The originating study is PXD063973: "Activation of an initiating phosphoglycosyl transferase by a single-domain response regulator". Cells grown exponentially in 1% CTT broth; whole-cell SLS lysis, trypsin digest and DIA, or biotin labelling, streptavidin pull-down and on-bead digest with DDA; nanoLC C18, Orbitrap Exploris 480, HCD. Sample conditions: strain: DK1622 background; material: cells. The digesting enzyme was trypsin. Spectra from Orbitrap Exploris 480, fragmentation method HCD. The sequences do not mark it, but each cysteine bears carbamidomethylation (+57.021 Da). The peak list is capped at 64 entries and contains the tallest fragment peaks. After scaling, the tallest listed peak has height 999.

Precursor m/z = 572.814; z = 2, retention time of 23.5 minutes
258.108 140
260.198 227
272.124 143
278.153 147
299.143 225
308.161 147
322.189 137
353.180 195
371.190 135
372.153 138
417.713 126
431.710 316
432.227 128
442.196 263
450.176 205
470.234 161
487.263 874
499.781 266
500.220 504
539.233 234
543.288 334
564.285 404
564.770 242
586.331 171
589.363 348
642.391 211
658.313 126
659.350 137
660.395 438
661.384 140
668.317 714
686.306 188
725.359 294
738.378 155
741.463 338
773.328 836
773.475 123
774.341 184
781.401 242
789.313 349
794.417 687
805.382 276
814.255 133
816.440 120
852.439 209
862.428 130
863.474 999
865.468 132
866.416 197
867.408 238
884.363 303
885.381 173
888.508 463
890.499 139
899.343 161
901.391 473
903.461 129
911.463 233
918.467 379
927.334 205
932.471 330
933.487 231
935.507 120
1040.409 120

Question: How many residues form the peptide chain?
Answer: The peptide has 11 residues.

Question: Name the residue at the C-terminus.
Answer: K, that is, lysine.

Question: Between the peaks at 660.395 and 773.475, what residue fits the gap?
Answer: With a residue mass of 113.084, leucine or isoleucine (L/I) matches the gap of 113.080.

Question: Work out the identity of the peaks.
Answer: {"y2 +LK": 260.198, "y5 +SLE": 589.363, "y6 +A": 660.395, "y7 +L": 773.475, "y8 +D": 888.508, "b4": 372.153, "y6-NH3++": 322.189, "y9-H2O++": 499.781, "b8-H2O": 738.378}

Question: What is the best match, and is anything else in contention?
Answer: GAQDLASLELK
Estimated probability: 99%
Could also be: none close

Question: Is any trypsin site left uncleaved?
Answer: No, none.

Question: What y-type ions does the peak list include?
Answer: y2, y5, y6, y7 and y8.

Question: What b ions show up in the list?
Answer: b4.